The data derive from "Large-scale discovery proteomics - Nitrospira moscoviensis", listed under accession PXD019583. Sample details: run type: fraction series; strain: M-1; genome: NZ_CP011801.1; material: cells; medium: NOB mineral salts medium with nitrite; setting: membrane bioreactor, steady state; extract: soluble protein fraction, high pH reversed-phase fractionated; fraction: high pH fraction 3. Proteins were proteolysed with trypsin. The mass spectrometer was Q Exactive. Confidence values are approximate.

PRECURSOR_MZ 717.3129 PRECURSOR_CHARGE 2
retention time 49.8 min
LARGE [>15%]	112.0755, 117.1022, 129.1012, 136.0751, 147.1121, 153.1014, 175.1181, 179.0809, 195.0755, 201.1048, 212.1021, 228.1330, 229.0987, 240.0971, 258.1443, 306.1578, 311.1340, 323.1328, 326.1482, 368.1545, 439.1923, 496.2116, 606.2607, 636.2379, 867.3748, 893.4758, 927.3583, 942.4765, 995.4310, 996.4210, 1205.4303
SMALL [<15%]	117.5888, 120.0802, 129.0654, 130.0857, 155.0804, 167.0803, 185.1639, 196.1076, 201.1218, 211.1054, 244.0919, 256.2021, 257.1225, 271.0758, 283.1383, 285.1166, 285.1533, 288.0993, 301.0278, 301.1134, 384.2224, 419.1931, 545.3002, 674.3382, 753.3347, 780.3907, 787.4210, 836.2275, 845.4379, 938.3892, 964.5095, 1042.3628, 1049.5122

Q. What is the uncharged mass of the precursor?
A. 1432.611 Da, i.e. (m/z − 1.00728) × 2.

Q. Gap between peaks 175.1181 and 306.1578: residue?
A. The gap equals 131.0397 and corresponds to methionine (M), which has a residue mass of 131.0405.

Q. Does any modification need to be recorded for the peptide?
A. Reportable modification: yes; cyclisation to pyroglutamate on the N-terminus.

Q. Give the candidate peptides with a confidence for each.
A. [Gln->pyro-Glu]-QQAGAGAGGFGGADMR
Confidence in the match: confident, 99%

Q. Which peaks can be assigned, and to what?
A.
120.0802,Imm-F
129.0654,int AG
175.1181,y1
212.1021,a2
240.0971,b2
244.0919,int GAD
257.1225,int QAG
283.1383,a3
301.1134,int GGAD
306.1578,y2
311.1340,b3
368.1545,b4
439.1923,b5
496.2116,b6
606.2607,y6
753.3347,y7
867.3748,y9
995.4310,y11
996.4210,b13-NH3